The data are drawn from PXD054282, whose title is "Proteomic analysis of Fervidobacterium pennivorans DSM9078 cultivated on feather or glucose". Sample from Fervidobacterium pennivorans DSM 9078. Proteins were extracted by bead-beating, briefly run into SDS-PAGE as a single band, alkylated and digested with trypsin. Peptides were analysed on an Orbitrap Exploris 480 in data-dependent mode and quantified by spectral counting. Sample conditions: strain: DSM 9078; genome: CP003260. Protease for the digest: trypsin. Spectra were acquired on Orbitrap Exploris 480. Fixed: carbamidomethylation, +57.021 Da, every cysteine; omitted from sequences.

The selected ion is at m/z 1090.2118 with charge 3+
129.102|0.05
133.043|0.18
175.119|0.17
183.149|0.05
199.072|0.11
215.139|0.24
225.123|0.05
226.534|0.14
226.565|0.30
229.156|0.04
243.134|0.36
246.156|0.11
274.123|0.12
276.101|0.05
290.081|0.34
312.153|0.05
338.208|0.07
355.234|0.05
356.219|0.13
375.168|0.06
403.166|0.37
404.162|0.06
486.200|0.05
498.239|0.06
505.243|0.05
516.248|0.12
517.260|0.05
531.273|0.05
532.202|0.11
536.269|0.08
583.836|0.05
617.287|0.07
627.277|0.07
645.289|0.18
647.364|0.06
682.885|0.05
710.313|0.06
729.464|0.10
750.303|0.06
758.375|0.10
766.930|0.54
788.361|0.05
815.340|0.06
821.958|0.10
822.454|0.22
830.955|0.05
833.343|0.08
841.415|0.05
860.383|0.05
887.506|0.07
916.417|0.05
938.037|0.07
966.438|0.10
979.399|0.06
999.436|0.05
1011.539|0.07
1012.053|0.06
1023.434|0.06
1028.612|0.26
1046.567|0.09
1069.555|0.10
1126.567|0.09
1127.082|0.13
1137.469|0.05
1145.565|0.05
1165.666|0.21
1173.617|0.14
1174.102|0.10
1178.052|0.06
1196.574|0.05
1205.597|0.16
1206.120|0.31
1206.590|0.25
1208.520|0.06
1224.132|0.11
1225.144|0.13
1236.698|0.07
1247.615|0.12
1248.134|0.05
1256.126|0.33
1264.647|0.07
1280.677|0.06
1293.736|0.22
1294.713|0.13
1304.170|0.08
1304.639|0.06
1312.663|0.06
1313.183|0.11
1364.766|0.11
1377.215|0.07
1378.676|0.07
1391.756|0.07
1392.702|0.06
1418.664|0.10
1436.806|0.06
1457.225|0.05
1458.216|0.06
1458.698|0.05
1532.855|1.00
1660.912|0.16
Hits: {"ELLCEITGTDDM[Oxidation]TLQPAAGAHGELTGLLVAR": "99%"}
Formula: C138H230N38O49S2
Share of listed intensity explained: 60%
Species: Fervidobacterium pennivorans
Neutral mass: 3267.614 Da
Stretches of unproven order: E1-L2, G8-T9, P16-A17, G22-L24, T25-V29
Fragment ions:
* 133.043 = imm(C(cam))
* 175.119 = y1
* 215.139 = a2
* 225.123 = b2-H2O
* 243.134 = b2
* 246.156 = y2
* 274.123 = internal-LC
* 290.081 = internal-CE
* 338.208 = b3-H2O
* 356.219 = b3
* 403.166 = internal-LCE
* 498.239 = b4-H2O
* 516.248 = b4
* 627.277 = b5-H2O
* 645.289 = b5
* 647.364 = y13²⁺
* 682.885 = y14²⁺
* 729.464 = y7
* 758.375 = b6
* 766.930 = y16²⁺
* 821.958 = y17-H2O²⁺
* 822.454 = y17-NH3²⁺
* 830.955 = y17²⁺
* 841.415 = b7-H2O
* 887.506 = y18²⁺
* 938.037 = y19²⁺
* 1011.539 = y20²⁺
* 1028.612 = y10
* 1126.567 = y22²⁺
* 1165.666 = y11
* 1205.597 = y24²⁺
* 1224.132 = y25-CH4SO²⁺
* 1236.698 = y12
* 1247.615 = y25-NH3²⁺
* 1256.126 = y25²⁺
* 1280.677 = y26-CH4SO²⁺
* 1293.736 = y13
* 1304.170 = y26-NH3²⁺
* 1312.663 = y26²⁺
* 1364.766 = y14
* 1457.225 = y28²⁺
* 1532.855 = y16
* 1660.912 = y17